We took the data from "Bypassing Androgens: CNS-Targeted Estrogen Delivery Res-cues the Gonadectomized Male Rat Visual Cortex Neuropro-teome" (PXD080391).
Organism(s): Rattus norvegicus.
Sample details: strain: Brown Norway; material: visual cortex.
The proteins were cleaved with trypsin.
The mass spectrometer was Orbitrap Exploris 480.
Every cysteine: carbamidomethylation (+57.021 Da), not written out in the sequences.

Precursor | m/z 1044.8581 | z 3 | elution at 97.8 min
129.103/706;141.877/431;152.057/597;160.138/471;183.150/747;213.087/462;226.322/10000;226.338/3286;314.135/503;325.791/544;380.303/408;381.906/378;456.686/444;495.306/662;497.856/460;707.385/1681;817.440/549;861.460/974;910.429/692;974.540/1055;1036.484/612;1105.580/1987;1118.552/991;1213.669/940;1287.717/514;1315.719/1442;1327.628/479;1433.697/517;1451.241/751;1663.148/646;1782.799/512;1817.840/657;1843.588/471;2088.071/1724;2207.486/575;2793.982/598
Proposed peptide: RQPIPDPGLMPLPDTASDLDWSNLVDAAK
Confidence: 90%
Not ruled out: none found
Mods: none
Theoretical neutral mass: 3131.5598 Da
Precursor error: -2.3 ppm
Backbone bonds with an ion: 9 of 28
Order taken from the database: R1-I4, P5-D6, P7-G8, P11-L12, P13-A16, S17-L19, D20-W21, S22-K29
Identified fragments: 817.440 [y8] | 1118.552 [y10] | 1433.697 [y13] | 1817.840 [y17] | 495.306 [b4] | 707.385 [b6] | 861.460 [b8] | 974.540 [b9] | 1105.580 [b10] | 1315.719 [b12] | 129.103 [y1-H2O] | 1287.717 [a12] | 314.135 [internal-PDT]